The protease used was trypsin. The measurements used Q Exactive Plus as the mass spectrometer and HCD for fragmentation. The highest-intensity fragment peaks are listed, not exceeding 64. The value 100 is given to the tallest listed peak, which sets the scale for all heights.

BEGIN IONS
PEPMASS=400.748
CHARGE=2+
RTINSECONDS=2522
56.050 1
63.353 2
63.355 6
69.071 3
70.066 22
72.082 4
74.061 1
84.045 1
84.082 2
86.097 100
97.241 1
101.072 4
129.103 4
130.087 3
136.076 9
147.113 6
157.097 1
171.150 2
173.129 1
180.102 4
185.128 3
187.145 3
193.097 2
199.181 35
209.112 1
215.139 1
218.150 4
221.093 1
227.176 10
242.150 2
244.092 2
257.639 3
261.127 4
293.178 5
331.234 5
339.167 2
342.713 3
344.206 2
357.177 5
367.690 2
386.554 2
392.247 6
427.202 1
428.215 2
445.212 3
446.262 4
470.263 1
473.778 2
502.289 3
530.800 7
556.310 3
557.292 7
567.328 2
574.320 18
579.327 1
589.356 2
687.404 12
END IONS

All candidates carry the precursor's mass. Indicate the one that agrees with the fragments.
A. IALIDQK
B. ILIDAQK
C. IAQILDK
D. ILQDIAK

Chosen: D (ILQDIAK).

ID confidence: 0.90
Other contenders: LLQDLAK 0.05
Peak assignments for the leading candidate:
* 84.045 = immonium Q-NH3
* 84.082 = immonium K-NH3
* 86.097 = immonium L/I
* 101.072 = immonium Q
* 129.103 = y_1-H2O
* 130.087 = y_1-NH3
* 147.113 = y_1
* 185.128 = IA internal
* 199.181 = a_2
* 218.150 = y_2
* 227.176 = b_2
* 242.150 = LQ internal
* 244.092 = QD internal
* 331.234 = y_3
* 344.206 = y_6++
* 357.177 = LQD internal
* 428.215 = QDIA internal
* 446.262 = y_4
* 470.263 = b_4
* 556.310 = y_5-H2O
* 557.292 = y_5-NH3
* 574.320 = y_5
* 687.404 = y_6